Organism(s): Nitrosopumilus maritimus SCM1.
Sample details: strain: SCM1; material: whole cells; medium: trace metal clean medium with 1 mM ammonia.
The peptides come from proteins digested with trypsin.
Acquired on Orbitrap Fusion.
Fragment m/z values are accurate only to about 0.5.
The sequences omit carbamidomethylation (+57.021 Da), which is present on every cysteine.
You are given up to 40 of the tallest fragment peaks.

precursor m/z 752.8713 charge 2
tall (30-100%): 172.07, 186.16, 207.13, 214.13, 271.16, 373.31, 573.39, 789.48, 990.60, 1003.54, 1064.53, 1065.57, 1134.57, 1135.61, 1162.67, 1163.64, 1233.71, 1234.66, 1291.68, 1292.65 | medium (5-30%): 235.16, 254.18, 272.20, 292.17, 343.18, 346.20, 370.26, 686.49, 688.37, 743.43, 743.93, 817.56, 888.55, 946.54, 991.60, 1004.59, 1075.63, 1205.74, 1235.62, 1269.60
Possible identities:
- NVESEEMITVTPR (prob. 99%)
PTMs: none; Chemical formula: C62H105N17O24S; Monoisotopic mass: 1503.7239 Da; Mass error: +2.7 ppm; Share of listed intensity explained: 49%; Bond coverage: 9 of 12; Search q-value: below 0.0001; Organism: Nitrosopumilus maritimus; Residues the ladder does not order: N1-V2, T9-V10, P12-R13
Peaks accounted for: 186.16 = a2+ | 214.13 = b2+ | 254.18 = y2-H2O+ | 272.20 = y2+ | 343.18 = b3+ | 373.31 = y3+ | 573.39 = y5+ | 686.49 = y6+ | 688.37 = b6+ | 743.93 = prec-H2O++ | 817.56 = y7+ | 946.54 = y8+ | 1075.63 = y9+ | 1162.67 = y10+ | 1163.64 = y10+ isotope | 1233.71 = b11+ | 1234.66 = b11+ isotope | 1291.68 = y11+ | 1292.65 = y11+ isotope